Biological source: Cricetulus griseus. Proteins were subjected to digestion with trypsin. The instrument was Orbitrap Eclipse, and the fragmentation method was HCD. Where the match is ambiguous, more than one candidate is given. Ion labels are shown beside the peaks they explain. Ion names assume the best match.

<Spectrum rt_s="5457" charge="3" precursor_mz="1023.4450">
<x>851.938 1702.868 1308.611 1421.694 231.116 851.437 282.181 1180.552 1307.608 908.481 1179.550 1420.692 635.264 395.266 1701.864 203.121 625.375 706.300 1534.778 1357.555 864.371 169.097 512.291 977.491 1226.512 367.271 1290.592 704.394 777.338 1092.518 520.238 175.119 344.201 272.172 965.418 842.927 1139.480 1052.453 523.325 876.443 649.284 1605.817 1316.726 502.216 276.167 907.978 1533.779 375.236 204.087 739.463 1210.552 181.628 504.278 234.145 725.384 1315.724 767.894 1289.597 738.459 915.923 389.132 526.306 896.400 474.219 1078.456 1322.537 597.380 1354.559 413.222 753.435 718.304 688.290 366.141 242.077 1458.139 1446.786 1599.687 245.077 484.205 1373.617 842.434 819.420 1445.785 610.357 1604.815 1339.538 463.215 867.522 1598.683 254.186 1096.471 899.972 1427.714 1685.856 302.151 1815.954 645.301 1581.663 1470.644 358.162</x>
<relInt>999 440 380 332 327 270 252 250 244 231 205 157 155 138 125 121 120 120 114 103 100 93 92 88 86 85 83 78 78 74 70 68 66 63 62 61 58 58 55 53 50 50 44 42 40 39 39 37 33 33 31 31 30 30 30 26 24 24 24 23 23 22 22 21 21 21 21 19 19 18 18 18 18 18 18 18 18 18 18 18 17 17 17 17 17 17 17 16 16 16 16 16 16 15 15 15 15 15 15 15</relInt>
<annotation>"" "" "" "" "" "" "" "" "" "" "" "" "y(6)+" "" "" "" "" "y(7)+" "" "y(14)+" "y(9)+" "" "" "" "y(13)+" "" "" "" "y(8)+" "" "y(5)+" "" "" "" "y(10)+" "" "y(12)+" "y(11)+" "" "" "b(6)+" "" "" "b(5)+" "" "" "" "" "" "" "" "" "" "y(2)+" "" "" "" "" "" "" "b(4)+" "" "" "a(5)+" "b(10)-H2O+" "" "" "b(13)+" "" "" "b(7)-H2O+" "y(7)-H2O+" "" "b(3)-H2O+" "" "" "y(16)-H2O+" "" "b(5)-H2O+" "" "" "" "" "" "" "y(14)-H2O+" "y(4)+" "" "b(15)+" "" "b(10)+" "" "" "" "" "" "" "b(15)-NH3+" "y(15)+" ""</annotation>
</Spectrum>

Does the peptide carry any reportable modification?
Yes. To be listed: carbamidomethylation on C9 and deamidation on N25.

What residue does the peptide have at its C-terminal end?
Lysine [K].

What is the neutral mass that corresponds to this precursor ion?
M = (m/z − 1.00728) × 3 = 3067.313 Da.

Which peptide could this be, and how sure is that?
  GSDELFSTC[Carbamidomethyl]VSNGPFIMSSSTSAAN[Deamidated]GNDSK | 0.99

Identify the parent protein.
Polypyrimidine tract-binding protein 1 (LOC113838085, A0A8C2LBW3), residues 15 to 44; it is shared, with other genes numbering 4.

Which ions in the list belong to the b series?
b4, b5, b6, b10, b13 and b15.